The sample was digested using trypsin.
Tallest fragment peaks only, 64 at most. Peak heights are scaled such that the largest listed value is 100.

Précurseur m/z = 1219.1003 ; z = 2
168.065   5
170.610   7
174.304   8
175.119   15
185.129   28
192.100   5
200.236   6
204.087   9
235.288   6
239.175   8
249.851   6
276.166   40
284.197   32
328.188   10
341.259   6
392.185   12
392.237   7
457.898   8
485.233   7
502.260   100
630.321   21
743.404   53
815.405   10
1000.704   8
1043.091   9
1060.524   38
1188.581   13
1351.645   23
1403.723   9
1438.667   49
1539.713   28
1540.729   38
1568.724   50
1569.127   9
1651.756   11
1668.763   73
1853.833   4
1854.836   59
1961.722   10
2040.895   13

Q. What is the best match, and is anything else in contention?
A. LAVLDAWETSYQTTDLQPETR
Chance of being right: 99%
Lower-ranked matches: n/a

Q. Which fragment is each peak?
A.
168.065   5 unassigned
170.610   7 unassigned
174.304   8 unassigned
175.119   15 y1
185.129   28 b2
192.100   5 unassigned
200.236   6 unassigned
204.087   9 unassigned
235.288   6 unassigned
239.175   8 unassigned
249.851   6 unassigned
276.166   40 y2
284.197   32 b3
328.188   10 internal VLD
341.259   6 unassigned
392.185   12 unassigned
392.237   7 unassigned
457.898   8 unassigned
485.233   7 y4-NH3
502.260   100 y4
630.321   21 y5
743.404   53 y6
815.405   10 unassigned
1000.704   8 unassigned
1043.091   9 unassigned
1060.524   38 y9
1188.581   13 y10
1351.645   23 y11
1403.723   9 unassigned
1438.667   49 y12
1539.713   28 y13
1540.729   38 y13 iso1
1568.724   50 unassigned
1569.127   9 unassigned
1651.756   11 y14-NH3
1668.763   73 y14
1853.833   4 unassigned
1854.836   59 y15
1961.722   10 unassigned
2040.895   13 y17

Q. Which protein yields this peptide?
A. Titin (A0A5K4F423), residues 6443 to 6463.

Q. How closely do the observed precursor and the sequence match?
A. Computed m/z 1219.0977, giving +2.1 ppm error.